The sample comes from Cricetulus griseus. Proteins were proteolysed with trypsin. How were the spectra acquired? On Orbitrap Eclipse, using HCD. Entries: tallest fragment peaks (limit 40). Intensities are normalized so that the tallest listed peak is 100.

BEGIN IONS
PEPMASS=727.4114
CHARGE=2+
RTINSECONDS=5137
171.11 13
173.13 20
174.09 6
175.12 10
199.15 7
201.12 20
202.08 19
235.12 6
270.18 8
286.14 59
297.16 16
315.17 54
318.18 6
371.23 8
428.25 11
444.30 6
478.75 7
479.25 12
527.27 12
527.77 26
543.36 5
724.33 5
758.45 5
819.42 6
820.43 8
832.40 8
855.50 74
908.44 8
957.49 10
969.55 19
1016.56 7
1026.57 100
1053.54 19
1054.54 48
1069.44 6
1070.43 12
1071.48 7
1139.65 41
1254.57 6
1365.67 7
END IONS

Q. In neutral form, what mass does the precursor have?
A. Multiplying (m/z − 1.00728) by 2 gives a neutral mass of 1452.808 Da.

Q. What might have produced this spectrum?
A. NSLIGNPSQVLGVR
Reliability: 99%

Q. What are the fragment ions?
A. y1 = 175.12; y4 = 444.30; y5 = 543.36; y7 = 758.45; y8 = 855.50; y9 = 969.55; y10 = 1026.57; y11 = 1139.65; b2 = 202.08; b3 = 315.17; b4 = 428.25; b3-H2O = 297.16; a2 = 174.09; internal IG = 171.11; internal SL-CO = 173.13; internal SL = 201.12; internal VLG = 270.18; internal SLIG = 371.23

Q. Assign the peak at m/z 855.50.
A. m/z 855.50 = y8; the last 8 residues (PSQVLGVR), charge 1+.